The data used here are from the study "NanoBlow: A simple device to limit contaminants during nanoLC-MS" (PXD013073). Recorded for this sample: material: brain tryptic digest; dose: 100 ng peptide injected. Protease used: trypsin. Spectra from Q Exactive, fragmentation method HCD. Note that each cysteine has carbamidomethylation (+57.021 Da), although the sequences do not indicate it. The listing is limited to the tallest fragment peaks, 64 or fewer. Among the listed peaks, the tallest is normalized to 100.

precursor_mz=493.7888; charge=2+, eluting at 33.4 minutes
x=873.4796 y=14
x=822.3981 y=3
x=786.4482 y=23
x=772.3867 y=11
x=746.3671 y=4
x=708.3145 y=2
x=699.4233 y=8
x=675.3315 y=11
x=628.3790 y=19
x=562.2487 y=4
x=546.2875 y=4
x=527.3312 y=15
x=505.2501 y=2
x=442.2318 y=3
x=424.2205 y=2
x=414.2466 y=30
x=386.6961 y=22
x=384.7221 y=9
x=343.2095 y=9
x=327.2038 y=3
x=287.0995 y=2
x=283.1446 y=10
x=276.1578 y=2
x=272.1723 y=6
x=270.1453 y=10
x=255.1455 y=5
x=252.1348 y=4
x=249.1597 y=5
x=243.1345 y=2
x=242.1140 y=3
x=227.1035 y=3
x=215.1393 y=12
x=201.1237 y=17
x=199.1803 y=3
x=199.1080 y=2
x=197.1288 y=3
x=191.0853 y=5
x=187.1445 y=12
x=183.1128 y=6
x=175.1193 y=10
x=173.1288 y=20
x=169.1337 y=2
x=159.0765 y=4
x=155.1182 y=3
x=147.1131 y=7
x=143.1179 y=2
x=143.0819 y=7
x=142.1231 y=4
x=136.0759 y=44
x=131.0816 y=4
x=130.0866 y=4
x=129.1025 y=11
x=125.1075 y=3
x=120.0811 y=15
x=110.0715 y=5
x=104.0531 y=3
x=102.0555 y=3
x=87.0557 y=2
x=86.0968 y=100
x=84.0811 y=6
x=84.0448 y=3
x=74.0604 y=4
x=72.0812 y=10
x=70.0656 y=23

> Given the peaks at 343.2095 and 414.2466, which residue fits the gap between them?
Delta = 71.0371; match: alanine (A) (residue mass 71.0371).

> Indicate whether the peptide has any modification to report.
No, there is none to report.

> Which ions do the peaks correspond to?
175.1193 = y1 +R, 272.1723 = y2 +P, 343.2095 = y3 +A, 414.2466 = y4 +A, 527.3312 = y5 +I, 628.3790 = y6 +T, 786.4482 = y8 +SA, 873.4796 = y9 +S, 201.1237 = b2 +LS, 255.1455 = y2-NH3, 384.7221 = y8-H2O 2+, 183.1128 = b2-H2O, 270.1453 = b3-H2O, 442.2318 = b5-H2O, 173.1288 = a2, 131.0816 = SA-CO internal, 143.0819 = AA internal, 159.0765 = SA internal, 187.1445 = TI-CO internal, 197.1288 = TI-H2O internal, 215.1393 = TI internal, 70.0656 = P immonium, 74.0604 = T immonium, 86.0968 = L/I immonium

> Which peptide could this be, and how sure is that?
  LSSATIAAPR - 0.99